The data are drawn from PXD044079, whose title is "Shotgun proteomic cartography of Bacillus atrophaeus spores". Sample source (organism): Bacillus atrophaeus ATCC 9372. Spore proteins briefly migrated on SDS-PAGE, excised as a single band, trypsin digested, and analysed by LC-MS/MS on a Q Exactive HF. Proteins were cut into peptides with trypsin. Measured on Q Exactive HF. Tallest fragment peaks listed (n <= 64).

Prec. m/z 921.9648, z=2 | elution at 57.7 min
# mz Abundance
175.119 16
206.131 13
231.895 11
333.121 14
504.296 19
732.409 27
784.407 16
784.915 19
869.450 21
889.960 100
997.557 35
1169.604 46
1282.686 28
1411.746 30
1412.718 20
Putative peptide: M(+15.99)QGVEIGDKHVEVMVR, secure, 99%
Elemental formula: C77H131N23O25S2
Monoisotopic mass: 1841.9128 Da
Precursor error: +1.2 ppm
Intensity explained: 90%
Backbone bonds with an ion: 10 of 15
From protein: DNA-directed RNA polymerase subunit beta' (rpoC, A0ABM5M3F4)
Neutral mass: 1841.915 Da
Ion assignments:
m/z 175.12: y1
m/z 333.12: b3
m/z 504.30: y4
m/z 732.41: y6
m/z 784.41: y14(2+)
m/z 784.92: y14(2+) iso1
m/z 869.45: y7
m/z 889.96: precursor-CH4SO(2+)
m/z 997.56: y8
m/z 1169.60: y10
m/z 1282.69: y11
m/z 1411.75: y12